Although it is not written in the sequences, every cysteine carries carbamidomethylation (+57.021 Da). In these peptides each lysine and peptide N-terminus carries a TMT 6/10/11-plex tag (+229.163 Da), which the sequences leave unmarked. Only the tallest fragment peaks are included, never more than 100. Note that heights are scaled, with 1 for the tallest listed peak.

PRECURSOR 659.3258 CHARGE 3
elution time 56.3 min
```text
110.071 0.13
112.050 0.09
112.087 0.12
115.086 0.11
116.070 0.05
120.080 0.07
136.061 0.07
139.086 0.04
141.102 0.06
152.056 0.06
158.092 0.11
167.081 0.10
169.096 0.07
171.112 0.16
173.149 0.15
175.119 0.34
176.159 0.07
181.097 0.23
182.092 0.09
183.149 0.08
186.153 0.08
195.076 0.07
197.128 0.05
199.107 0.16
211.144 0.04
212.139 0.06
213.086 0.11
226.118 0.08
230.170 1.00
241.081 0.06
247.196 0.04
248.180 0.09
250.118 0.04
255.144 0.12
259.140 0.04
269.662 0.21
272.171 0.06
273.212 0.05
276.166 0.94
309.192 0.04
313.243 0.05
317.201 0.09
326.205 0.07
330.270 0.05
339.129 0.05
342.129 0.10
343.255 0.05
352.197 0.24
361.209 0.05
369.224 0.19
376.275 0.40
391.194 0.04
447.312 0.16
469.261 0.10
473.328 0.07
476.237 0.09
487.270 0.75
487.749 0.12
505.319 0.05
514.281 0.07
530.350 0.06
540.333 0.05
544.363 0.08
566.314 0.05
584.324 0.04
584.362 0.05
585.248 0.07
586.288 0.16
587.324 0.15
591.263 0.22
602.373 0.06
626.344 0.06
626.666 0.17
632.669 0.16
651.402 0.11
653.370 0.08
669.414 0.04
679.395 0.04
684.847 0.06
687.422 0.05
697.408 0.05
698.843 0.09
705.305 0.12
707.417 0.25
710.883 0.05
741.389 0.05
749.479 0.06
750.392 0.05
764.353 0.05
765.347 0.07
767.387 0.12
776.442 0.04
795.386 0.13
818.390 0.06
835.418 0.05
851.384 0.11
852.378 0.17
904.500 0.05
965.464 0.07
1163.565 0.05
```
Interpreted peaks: imm(R-NH3) (112.087) | y1-NH3 (158.092) | y1 (175.119) | cleaved tag (230.170) | y2-NH3 (255.144) | y2 (272.171) | y3-NH3 (352.197) | b1 (361.209) | y3 (369.224) | b2 (476.237) | b6++ (487.749) | b8-H3PO4++ (586.288) | b3 (591.263) | p-H3PO4+++ (626.666) | y11-NH3++ (684.847) | b10-H3PO4++ (698.843) | b4 (705.305) | y6 (707.417) | y7-H3PO4 (776.442) | b5 (818.390) | y8-H3PO4 (904.500)
Proposed peptide: MDDNLRQS[Phospho]PQLPPR, 99%
Calculated mass: 1974.9550 Da
Share of listed intensity explained: 31%
Bonds covered: 10 of 13
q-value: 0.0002
From protein: Metaxin-3 (MTX3, Q5HYI7)
Protein's organism: Homo sapiens
Precursor neutral mass: 1974.956 Da
Residues the ladder does not order: Q7-S8, P9-L11

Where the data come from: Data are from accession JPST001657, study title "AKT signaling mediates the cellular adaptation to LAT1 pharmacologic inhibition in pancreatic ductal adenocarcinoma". The material is from Homo sapiens. Digestion enzyme: trypsin. Instrument | Q Exactive.